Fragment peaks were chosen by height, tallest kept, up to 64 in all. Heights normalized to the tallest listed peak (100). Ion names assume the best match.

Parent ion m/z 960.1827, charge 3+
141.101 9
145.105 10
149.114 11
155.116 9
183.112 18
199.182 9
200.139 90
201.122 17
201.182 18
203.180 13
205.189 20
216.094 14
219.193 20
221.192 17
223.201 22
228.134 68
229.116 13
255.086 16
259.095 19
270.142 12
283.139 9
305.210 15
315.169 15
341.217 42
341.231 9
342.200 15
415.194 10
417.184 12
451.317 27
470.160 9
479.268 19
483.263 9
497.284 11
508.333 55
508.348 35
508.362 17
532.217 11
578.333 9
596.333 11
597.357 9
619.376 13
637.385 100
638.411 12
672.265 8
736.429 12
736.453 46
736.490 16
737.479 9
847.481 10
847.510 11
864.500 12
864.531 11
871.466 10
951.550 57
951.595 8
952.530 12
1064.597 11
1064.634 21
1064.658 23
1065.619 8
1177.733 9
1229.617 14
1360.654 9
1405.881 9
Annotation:
| m/z | ion |
|---|---|
| 183.11 | int. LS-H2O |
| 200.14 | a2 |
| 201.12 | int. LS |
| 228.13 | b2 |
| 315.17 | int. SQV |
| 341.22 | b3 |
| 342.20 | int. IDL |
| 417.18 | int. DGMI |
| 451.32 | y1 |
| 508.33 | y2 |
| 596.33 | b6-H2O |
| 619.38 | y3-H2O |
| 637.39 | y3 |
| 736.45 | y4 |
| 847.48 | y5-NH3 |
| 864.50 | y5 |
| 871.47 | b9 |
| 951.55 | y6 |
| 1064.63 | y7 |
Best candidate: NILSSVGAEADDGMIDLLLSQVEGK[+304.2054]
Confidence: 0.90
Elemental formula: C116[13C]7H208N31[15N]O44S
Theoretical neutral mass: 2877.4948 Da
Matched intensity: 52%
Protein: 60S acidic ribosomal protein (Ahy_A01g004004, A0A445EUK7)
Residues: 25-49

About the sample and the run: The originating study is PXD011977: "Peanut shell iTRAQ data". The sample was obtained from Arachis hypogaea. Digested with trypsin. For these measurements the instrument was TripleTOF 5600.